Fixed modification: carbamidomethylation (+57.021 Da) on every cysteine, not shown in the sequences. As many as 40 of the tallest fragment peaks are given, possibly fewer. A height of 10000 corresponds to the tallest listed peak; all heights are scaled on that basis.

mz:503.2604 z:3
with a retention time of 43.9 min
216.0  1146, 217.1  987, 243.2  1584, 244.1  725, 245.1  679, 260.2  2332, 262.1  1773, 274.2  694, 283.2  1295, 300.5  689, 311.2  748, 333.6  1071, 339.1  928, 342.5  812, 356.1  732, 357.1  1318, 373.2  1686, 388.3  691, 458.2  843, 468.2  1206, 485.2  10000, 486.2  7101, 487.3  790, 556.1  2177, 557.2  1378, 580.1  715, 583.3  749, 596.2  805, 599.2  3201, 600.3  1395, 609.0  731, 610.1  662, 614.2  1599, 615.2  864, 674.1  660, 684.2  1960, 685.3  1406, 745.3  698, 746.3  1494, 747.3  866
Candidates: {"TNFSVAAAFNPNVR": "90%"}
Modifications: none
Formula: C67H102N20O20
Monoisotopic mass: 1506.7579 Da
Intensity explained: 38%
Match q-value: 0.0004
Protein: Bifunctional homocysteine S-methyltransferase/5,10-methylenetetrahydrofolate reductase (yitJ, O06745)
Residues: 457-470
Observed mass: 1506.759 Da
Residues the ladder does not order: T1-N2, F3-A8, V13-R14
Assignments:
- b2, 216.0
- y4²⁺, 243.2
- y2, 274.2
- y3, 388.3
- y4-NH3, 468.2
- y4, 485.2
- y5, 599.2
- y5 13C, 600.3
- b8-NH3, 745.3
- y6, 746.3
- y6 13C, 747.3

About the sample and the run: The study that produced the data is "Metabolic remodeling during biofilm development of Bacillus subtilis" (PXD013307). organism=Bacillus subtilis subsp. subtilis NCIB 3610 = ATCC 6051 = DSM 10. Enzymatic digestion was performed using trypsin. Note that fragmentation was by HCD. Fragments were measured at unit resolution, so match them within 0.5 m/z.